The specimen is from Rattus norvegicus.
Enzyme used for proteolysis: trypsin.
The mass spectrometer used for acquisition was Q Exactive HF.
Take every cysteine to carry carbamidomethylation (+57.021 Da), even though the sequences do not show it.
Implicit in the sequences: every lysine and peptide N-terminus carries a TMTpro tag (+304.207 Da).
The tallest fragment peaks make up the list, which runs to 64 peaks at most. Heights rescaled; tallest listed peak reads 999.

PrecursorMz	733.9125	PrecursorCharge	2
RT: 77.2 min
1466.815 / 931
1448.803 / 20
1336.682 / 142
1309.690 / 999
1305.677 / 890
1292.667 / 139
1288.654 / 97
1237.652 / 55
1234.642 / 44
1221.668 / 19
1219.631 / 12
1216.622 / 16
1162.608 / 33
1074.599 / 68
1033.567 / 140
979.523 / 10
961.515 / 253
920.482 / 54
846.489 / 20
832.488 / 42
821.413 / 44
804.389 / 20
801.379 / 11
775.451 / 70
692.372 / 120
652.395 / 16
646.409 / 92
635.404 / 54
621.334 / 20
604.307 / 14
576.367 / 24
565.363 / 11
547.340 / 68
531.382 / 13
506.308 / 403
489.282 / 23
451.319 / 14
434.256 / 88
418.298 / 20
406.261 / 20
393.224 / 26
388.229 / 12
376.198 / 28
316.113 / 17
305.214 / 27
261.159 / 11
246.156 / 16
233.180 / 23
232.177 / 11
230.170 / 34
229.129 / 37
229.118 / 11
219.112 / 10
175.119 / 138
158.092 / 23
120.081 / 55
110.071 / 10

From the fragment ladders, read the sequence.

Given a precursor m/z of 733.9125 and a charge of 2+, the neutral mass equals 1465.810 Da.

Starting from water plus a proton (19.018), the y series reads from the C-terminus:
y1 175.119: +156.101 = R
y2 246.156: +71.037 = A
y3 393.224: +147.068 = F
y4 506.308: +113.084 = L/I
y5 621.334: +115.026 = D
y6 692.372: +71.038 = A
y7 821.413: +129.041 = E
y8 920.482: +99.069 = V
y9 1033.567: +113.085 = L/I
Whole peptide (MH+) minus the last y ion: 433.25 = E with the terminal +304.21

For the b series, read from the N-terminus and start from a proton (1.007):
b1 434.256: +433.249 = E with the terminal +304.21
b2 547.340: +113.084 = L/I
b3 646.409: +99.069 = V
b4 775.451: +129.042 = E
b5 846.489: +71.038 = A
b6 961.515: +115.026 = D
b7 1074.599: +113.084 = L/I
b8 1221.668: +147.069 = F
Taking water and the last b ion from MH+ leaves 227.14 = possibly A + R, or L/I + N, or Q + V

Match: ELVEADLFAR, calculated mass 1465.810 Da. The steps do not tell L from I, so the letters chosen there are not shown by the ladders.

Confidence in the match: 99%
Fragment assignments:
immonium F: 120.081
y1-NH3: 158.092
y1: 175.119
y2-NH3: 229.129
y2: 246.156
cleaved tag: 305.214
internal EAD: 316.113
y3-NH3: 376.198
y3: 393.224
a1: 406.261
b1: 434.256
y4-NH3: 489.282
y4: 506.308
b2: 547.340
y5-NH3: 604.307
y5: 621.334
b3: 646.409
y6: 692.372
b4: 775.451
y7-NH3: 804.389
y7: 821.413
b5: 846.489
y8: 920.482
b6: 961.515
y9: 1033.567
b7: 1074.599
b8: 1221.668
p: 1466.815